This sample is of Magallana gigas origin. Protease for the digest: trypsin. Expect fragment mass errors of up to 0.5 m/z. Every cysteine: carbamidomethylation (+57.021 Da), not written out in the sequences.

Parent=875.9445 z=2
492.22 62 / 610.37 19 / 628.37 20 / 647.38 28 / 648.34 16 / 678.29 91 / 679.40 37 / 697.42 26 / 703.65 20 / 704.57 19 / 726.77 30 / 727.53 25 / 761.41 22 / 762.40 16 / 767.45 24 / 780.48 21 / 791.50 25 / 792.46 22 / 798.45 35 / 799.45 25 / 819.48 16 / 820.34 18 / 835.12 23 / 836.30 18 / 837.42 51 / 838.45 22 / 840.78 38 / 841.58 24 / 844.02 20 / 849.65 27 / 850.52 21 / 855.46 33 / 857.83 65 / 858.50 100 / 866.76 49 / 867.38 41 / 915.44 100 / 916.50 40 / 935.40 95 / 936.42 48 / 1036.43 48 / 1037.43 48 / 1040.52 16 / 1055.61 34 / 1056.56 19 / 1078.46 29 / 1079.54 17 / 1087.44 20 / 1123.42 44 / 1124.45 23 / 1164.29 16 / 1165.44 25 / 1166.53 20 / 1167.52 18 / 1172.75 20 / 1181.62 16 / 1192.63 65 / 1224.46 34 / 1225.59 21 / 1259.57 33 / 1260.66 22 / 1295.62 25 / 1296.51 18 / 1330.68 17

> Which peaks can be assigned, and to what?
y4 = 492.22, b7-H2O = 610.37, b7 = 628.37, y5 = 678.29, y5 isotope = 679.40, b8-H2O = 697.42, p-H2O++ = 866.76, y8 = 935.40, y8 isotope = 936.42, y9 = 1036.43, y10 = 1123.42, y10 isotope = 1124.45, y11 = 1224.46, y11 isotope = 1225.59, b13 = 1259.57, b13 isotope = 1260.66, y12 = 1295.62, y12 isotope = 1296.51, b14 = 1330.68

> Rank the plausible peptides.
1. AATIVATSTGSLWAMDR (almost certain, 99%)

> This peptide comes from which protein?
cAMP-dependent protein kinase type II regulatory subunit (CGI_10014742, K1R158), residues 228 to 244; it is shared, with other genes numbering 3.